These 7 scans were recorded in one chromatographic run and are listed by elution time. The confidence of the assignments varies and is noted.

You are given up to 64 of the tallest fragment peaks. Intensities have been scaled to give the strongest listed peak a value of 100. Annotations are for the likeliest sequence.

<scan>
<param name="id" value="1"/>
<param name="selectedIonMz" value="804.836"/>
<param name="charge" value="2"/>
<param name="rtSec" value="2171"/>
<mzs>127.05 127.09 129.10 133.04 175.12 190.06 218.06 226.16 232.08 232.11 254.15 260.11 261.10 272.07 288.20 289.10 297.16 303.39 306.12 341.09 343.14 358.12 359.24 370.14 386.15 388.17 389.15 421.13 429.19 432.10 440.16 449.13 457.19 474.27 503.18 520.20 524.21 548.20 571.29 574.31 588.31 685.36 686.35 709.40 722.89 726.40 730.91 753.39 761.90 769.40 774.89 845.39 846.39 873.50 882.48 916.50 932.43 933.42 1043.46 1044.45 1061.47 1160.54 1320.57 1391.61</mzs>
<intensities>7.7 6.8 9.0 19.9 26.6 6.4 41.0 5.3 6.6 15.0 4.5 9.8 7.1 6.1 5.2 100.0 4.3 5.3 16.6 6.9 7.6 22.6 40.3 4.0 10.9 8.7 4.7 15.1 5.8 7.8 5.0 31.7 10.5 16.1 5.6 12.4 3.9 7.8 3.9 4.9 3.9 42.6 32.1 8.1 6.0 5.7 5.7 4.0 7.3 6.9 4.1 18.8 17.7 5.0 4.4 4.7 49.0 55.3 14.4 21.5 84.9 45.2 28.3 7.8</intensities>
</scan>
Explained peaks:
a1 133.04
y1 175.12
a2 190.06
b2 218.06
internal AC[Carbamidomethyl] 232.08
internal C[Carbamidomethyl]V-CO 232.11
internal C[Carbamidomethyl]V 260.11
a3 261.10
y2 288.20
b3 289.10
y3 359.24
internal GAC[Carbamidomethyl]V 388.17
internal C[Carbamidomethyl]VQ[Deamidated] 389.15
a4 421.13
b4 449.13
y4 474.27
a5 520.20
b5 548.20
y5-NH3 571.29
y5 588.31
y6 685.36
y7 845.39
y8 932.43
y9-H2O 1043.46
y9-NH3 1044.45
y9 1061.47
y10 1160.54
y11 1320.57
y12 1391.61
Sequence: C[Carbamidomethyl]GAC[Carbamidomethyl]VQ[Deamidated]SC[Carbamidomethyl]PNDALR (fair); else C[Carbamidomethyl]GAC[Carbamidomethyl]VQSC[Carbamidomethyl]PN[Deamidated]DALR (speculative)
Same sequence; the site is what is uncertain.

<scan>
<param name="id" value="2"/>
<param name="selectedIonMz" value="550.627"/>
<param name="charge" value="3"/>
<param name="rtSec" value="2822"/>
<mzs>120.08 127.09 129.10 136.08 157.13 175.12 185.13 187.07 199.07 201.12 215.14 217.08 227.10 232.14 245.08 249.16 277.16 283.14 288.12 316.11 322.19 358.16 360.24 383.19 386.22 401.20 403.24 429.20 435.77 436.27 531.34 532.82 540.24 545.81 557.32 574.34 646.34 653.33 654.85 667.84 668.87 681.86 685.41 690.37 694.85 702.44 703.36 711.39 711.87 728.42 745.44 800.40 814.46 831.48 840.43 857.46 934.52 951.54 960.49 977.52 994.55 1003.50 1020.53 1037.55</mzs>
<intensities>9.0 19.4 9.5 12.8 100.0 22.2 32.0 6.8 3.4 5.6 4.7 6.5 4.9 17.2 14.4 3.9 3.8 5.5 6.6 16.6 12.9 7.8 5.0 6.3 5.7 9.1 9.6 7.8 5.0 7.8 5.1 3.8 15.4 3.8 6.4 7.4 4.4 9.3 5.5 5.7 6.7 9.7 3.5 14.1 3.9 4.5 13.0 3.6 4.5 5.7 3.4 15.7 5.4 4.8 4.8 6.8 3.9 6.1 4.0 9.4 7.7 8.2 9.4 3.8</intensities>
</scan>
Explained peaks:
immonium F 120.08
y1 175.12
a2 215.14
y11^2 646.34
y12-NH3^2 694.85
y12^2 703.36
y8-NH3 934.52
y8 951.54
Sequence: IENPNEISKFVSDR selected as M+2 (tentative)

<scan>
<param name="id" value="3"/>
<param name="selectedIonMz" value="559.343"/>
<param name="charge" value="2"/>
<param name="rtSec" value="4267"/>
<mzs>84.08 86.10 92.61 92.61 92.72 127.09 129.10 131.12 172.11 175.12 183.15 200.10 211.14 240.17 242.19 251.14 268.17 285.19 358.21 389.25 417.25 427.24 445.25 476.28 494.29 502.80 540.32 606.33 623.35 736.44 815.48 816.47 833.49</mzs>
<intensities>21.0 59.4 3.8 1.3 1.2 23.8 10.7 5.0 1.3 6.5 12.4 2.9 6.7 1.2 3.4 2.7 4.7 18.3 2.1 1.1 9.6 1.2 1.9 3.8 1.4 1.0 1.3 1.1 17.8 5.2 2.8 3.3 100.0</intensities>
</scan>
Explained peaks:
immonium L/I 86.10
y1 175.12
internal PI-CO 183.15
internal PI 211.14
b2-NH3 268.17
b2 285.19
internal PIF 358.21
y3 389.25
y7^2 417.25
internal PIFS 445.25
y4 476.28
y8-NH3^2 494.29
y8^2 502.80
y5-NH3 606.33
y5 623.35
y6 736.44
y7-H2O 815.48
y7-NH3 816.47
y7 833.49
Sequence: IK[Carbamyl]PIFSLTR (good)

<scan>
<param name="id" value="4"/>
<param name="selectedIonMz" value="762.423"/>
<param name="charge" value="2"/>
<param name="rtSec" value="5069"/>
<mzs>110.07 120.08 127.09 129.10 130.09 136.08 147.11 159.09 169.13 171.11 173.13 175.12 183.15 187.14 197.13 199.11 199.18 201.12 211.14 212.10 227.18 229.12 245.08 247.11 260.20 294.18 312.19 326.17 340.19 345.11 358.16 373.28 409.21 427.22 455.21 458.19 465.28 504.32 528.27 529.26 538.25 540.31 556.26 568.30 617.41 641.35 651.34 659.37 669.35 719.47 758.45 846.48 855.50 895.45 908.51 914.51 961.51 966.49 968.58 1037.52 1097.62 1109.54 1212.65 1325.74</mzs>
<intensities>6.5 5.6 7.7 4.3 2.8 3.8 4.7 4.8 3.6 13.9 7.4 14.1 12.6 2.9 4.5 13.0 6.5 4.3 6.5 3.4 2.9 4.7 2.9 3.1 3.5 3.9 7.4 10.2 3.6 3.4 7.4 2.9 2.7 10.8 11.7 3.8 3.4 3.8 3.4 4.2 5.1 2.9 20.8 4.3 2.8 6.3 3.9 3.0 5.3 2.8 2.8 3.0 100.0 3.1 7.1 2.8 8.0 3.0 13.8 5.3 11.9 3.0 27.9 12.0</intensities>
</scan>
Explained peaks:
internal PV-CO 169.13
a2 171.11
y1 175.12
internal PI-CO 183.15
internal PV 197.13
b2 199.11
internal ID-CO 201.12
internal PI 211.14
internal ID 229.12
internal DE 245.08
b3-H2O 294.18
b3 312.19
internal PID 326.17
internal EIP 340.19
internal IDE 358.16
b4-H2O 409.21
b4 427.22
internal PIDE 455.21
a5 528.27
b5-H2O 538.25
y9-H2O^2 540.31
b5 556.26
internal PIDEI 568.30
a6 641.35
b6-H2O 651.34
y5 659.37
b6 669.35
y6 758.45
y7 855.50
y8 968.58
y9 1097.62
y10 1212.65
y11 1325.74
Sequence: TPIDEIPVE[Methyl]IVER (tentative); else TPIDEIPVEIVE[Methyl]R (tentative)
Same sequence; the site is what is uncertain.

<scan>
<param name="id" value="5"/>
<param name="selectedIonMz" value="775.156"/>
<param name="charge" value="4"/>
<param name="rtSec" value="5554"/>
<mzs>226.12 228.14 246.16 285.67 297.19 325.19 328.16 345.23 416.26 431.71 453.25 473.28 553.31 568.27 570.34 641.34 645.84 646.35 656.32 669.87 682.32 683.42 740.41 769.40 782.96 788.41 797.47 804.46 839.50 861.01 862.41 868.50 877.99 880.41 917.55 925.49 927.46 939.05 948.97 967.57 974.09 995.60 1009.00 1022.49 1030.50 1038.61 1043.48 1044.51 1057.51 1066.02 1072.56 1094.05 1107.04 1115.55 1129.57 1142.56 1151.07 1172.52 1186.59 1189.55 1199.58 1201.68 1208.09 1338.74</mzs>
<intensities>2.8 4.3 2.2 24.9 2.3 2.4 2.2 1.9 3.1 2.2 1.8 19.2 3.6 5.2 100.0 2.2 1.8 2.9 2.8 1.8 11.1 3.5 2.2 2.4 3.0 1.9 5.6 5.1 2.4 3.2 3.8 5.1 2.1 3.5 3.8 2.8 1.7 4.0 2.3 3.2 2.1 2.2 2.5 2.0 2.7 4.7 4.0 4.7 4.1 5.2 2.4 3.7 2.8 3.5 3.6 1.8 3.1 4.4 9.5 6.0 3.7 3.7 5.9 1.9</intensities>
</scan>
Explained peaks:
internal PGA 226.12
internal NI 228.14
y2 246.16
y6^2 285.67
internal NIP 325.19
y3 345.23
y4 416.26
b8-H2O^2 431.71
b4 453.25
y5 473.28
y6-NH3 553.31
b5 568.27
y6 570.34
y13^2 669.87
b6 682.32
y7 683.42
y8 797.47
y16^2 804.46
b8-H2O 862.41
y9 868.50
y17^2 877.99
b16^2 948.97
y10 967.57
b17^2 1030.50
y11 1038.61
b9 1043.48
b18-NH3^2 1057.51
b18^2 1066.02
b19-NH3^2 1107.04
b19^2 1115.55
b20-NH3^2 1142.56
b20^2 1151.07
b10 1172.52
b21-NH3^2 1199.58
y12 1201.68
b21^2 1208.09
y13 1338.74
Sequence: ITTHDNPTYEK[Carbamyl]FGVIHYAVANIPGAVAR (good)

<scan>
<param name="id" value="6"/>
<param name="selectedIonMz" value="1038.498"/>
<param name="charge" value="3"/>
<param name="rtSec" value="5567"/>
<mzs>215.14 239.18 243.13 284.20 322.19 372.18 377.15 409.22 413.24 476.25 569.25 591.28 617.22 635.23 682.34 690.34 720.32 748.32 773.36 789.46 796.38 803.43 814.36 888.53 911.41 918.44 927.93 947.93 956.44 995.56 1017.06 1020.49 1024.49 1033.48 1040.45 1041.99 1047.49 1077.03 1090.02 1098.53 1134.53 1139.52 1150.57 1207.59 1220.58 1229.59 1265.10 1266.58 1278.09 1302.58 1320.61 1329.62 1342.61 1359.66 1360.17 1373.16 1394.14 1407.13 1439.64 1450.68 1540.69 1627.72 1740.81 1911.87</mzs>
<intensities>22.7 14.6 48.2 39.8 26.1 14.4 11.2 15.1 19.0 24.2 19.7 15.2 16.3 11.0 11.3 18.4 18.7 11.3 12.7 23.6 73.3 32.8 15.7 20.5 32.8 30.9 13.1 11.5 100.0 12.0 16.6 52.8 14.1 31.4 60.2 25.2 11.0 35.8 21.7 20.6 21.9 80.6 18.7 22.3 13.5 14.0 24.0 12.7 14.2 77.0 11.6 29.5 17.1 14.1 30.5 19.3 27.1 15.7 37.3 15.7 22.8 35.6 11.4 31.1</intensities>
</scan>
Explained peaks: none made
Sequence: unidentified

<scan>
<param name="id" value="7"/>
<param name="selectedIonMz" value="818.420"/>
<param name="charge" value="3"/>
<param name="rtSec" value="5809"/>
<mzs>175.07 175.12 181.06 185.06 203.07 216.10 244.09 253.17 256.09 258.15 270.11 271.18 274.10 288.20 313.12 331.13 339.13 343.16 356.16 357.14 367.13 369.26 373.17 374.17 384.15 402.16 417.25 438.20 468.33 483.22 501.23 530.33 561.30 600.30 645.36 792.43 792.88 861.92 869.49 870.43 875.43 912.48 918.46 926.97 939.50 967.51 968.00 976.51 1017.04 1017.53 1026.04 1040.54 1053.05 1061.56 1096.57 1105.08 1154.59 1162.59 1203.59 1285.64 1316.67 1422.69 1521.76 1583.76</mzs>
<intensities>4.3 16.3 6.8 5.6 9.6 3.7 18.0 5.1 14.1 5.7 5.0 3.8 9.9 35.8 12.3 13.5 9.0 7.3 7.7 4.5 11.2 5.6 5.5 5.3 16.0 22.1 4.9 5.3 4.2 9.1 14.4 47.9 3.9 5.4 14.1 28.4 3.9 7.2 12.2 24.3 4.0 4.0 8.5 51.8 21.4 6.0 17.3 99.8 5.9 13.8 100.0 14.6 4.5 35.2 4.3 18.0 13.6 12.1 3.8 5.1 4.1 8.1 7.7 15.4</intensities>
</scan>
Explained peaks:
internal DS-CO 175.07
y1 175.12
internal DS-H2O 185.06
internal DS 203.07
a3 216.10
b3 244.09
internal ADS-H2O 256.09
internal SAV 258.15
y2-NH3 271.18
internal ADS 274.10
y2 288.20
b4-H2O 313.12
b4 331.13
internal VIR 369.26
internal DSAV 373.17
a5 374.17
b5-H2O 384.15
b5 402.16
y3 417.25
internal VVIR 468.33
b6-H2O 483.22
b6 501.23
y4 530.33
b7 600.30
y5 645.36
y6 792.43
y14-NH3^2 861.92
b9 869.49
y14^2 870.43
y15-NH3^2 918.46
y15^2 926.97
y7 939.50
y16-H2O^2 967.51
y16-NH3^2 968.00
y16^2 976.51
y17-H2O^2 1017.04
y17-NH3^2 1017.53
y17^2 1026.04
y8 1040.54
y18-NH3^2 1053.05
y18^2 1061.56
y19-NH3^2 1096.57
y19^2 1105.08
y9 1154.59
y20^2 1162.59
y10 1285.64
y13 1583.76
Sequence: GADSAVVIRPSNMNTFFDIELR selected as M+1 (firm)

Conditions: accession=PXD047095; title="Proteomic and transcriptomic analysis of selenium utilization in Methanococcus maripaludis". Sample from Methanococcus maripaludis. The study asks which genes and proteins of the methanogenic archaeon Methanococcus maripaludis respond to selenium supply. Five replicate cultures grown with selenite (culture 0) were serially passaged eight times in selenium-free medium (cultures 1 to 8), and the proteome and transcriptome of selenium-adequate and selenium-depleted cells were compared. Selenium sources and putative transporter mutants were further tested with a reporter strain. Sample details: strain: JJ (DSM 2067); genome: CP026606; material: cells; medium: McSe medium. Protease for the digest: trypsin. Acquisition details: instrument Q Exactive, fragmentation HCD.